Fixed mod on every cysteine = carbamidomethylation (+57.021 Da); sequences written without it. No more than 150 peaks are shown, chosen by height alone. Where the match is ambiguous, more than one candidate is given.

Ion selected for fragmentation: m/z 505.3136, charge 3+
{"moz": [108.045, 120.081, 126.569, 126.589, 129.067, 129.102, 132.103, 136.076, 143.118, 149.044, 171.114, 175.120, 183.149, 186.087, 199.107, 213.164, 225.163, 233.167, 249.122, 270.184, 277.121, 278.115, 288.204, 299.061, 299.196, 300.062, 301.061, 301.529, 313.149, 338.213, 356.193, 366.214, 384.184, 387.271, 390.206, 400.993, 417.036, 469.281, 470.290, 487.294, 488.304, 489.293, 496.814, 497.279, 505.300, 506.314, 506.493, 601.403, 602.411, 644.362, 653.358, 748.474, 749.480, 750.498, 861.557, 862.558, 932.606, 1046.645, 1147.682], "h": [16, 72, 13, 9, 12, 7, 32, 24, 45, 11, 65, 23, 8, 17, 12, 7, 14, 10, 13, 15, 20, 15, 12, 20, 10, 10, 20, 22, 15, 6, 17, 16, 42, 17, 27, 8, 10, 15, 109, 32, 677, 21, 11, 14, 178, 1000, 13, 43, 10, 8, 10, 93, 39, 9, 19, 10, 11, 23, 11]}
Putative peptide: GLVPTNAIFITVLR
Estimated probability: 0.99
Mods: none
Mass error: +10.7 ppm
Cleavages seen: 11 of 13
From protein: Galactosylceramide sulfotransferase (GAL3ST1, Q99999)
Position in protein: 151-164
Taxon: Homo sapiens
Observed mass: 1512.919 Da
Labelled peaks: 175.120 y(1) +R; 288.204 y(2) +L; 387.271 y(3) +V; 601.403 y(5) +IT; 748.474 y(6) +F; 861.557 y(7) +I; 932.606 y(8) +A; 1046.645 y(9) +N; 1147.682 y(10) +T; 171.114 b(2) +GL; 270.184 b(3) +V; 653.358 b(7); 143.118 a(2); 313.149 PTN internal; 120.081 F immonium; 602.411 y(5)+i; 749.480 y(6)+i; 862.558 y(7)+i

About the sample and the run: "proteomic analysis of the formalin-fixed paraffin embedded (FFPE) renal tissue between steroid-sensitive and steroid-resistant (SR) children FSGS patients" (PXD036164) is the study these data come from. The origin of the sample is Homo sapiens. Recorded for this sample: material: kidney biopsy, formalin-fixed paraffin-embedded; clinical group: focal segmental glomerulosclerosis (children). The proteins had been digested by trypsin. Precursors were fragmented using HCD; instrument: Q Exactive HF.